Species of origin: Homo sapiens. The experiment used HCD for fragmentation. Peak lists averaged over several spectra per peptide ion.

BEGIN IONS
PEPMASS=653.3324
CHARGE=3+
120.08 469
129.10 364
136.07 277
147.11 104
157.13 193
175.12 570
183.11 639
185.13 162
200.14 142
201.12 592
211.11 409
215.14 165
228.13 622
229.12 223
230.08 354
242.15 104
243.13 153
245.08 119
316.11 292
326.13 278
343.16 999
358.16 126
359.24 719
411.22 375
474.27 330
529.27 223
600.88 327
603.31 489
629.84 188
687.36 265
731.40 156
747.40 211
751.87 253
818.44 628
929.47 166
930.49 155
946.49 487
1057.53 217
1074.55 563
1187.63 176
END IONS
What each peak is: b3 = 343.16 | y3 = 359.24 | y7 = 818.44 | b2 = 228.13 | internal DL-CO = 201.12 | y1 = 175.12 | y9 = 1074.55 | y5 = 603.31 | y8 = 946.49 | b2-NH3 = 211.11 | internal ND = 230.08 | y4 = 474.27 | internal EDA = 316.11 | b3-NH3 = 326.13 | y12²⁺ = 687.36 | y13²⁺ = 751.87 | y9-NH3²⁺ = 529.27 | internal DL = 229.12 | y9-NH3 = 1057.53 | internal AL-CO = 157.13 | y11²⁺ = 629.84 | y10 = 1187.63 | y8-NH3 = 929.47 | internal LE-CO = 215.14 | internal AL = 185.13 | y6 = 731.40 | y8-NH3 13C = 930.49 | internal LE = 243.13 | a2 = 200.14 | internal DLE = 358.16 | internal ED = 245.08 | internal LQ = 242.15
Proposed peptide: LNDLEDALQQSKEDLAR
Certainty: near certain
Elemental formula: C81H136N24O32
Calculated monoisotopic mass: 1956.9752 Da
Intensity explained: 79%
Cleavages seen: 14 of 16
Order taken from the database: L1-N2, L15-A16